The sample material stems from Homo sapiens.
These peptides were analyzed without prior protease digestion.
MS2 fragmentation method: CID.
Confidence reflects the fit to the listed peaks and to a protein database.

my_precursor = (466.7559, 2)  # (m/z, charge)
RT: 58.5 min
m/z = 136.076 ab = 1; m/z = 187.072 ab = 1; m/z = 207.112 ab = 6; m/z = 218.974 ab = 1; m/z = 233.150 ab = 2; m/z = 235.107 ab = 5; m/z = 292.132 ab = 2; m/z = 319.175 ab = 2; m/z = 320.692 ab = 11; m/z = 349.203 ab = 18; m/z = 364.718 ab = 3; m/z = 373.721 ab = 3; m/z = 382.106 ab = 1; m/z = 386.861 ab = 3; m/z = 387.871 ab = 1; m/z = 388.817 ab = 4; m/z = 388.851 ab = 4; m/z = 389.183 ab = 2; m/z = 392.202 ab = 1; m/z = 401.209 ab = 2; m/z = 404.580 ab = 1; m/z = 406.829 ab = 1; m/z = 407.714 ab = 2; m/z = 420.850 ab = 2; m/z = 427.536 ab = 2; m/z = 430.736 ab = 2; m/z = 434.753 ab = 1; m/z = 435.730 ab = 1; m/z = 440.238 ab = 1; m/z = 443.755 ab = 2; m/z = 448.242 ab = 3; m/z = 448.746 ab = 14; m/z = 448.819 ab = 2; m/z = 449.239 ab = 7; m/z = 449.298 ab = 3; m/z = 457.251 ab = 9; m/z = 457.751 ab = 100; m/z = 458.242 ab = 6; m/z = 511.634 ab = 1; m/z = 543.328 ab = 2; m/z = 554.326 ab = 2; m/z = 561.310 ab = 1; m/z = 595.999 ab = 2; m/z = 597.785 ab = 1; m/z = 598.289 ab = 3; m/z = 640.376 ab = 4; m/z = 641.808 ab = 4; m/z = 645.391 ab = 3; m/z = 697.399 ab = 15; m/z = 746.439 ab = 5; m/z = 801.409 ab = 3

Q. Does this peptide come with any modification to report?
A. No.

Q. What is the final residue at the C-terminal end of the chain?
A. Leucine or isoleucine, i.e. L/I.

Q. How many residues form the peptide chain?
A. Residue count: 9.

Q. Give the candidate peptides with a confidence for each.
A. ADTGKLNTL, probable

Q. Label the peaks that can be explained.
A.
187.072  b2
233.150  y2
364.718  y7-18^2
373.721  y7^2
392.202  b8-18^2
401.209  b8^2
457.751  parent-18^2
458.242  parent-17^2
645.391  y6
746.439  y7
801.409  b8

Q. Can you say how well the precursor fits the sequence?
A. We calculate m/z 466.7560, so the error is -0.2 ppm.

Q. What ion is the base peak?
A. Peak at m/z 457.751, assigned parent-18^2: the whole peptide after loss of water.